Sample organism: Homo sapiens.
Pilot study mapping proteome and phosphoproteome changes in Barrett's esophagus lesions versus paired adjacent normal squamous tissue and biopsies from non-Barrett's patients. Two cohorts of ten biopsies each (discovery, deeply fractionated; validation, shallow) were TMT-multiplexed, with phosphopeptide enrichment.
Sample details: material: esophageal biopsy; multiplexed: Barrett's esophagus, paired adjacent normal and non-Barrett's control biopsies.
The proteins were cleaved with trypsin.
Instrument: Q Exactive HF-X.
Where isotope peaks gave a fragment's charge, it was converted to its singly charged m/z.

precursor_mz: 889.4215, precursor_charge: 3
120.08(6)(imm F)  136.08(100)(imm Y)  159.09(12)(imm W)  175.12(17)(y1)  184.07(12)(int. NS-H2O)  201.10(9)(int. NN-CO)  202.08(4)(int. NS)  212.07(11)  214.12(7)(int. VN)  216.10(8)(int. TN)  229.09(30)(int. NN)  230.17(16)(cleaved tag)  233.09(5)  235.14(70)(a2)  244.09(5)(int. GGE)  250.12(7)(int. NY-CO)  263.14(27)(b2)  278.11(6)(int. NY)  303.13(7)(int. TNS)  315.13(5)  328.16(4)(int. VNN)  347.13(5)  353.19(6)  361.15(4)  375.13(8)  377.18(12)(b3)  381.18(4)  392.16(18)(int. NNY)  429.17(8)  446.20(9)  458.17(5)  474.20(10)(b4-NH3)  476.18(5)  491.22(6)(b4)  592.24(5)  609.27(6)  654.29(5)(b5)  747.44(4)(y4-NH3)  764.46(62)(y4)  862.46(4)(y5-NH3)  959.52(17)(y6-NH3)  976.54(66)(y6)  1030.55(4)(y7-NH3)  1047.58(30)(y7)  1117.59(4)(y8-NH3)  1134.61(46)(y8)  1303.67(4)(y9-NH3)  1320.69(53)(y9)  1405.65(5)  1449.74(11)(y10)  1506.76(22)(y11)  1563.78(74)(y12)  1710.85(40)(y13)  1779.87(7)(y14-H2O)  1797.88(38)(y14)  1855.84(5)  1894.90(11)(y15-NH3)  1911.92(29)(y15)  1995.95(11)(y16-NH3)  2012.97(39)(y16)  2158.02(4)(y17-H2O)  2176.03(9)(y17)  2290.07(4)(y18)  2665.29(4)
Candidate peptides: {"YVNNYTNSFGGEWSAPDTMK(+229.16)R": 0.99}
Chemical formula: C115[13C]4H173N30[15N]O37S | Theoretical neutral mass: 2665.2434 Da | Explained intensity: 91% | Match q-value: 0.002 | Source protein: Tripartite motif-containing protein 29 (TRIM29, Q14134) | Stretches of unproven order: Y1-V2, P16-D17, T18-K20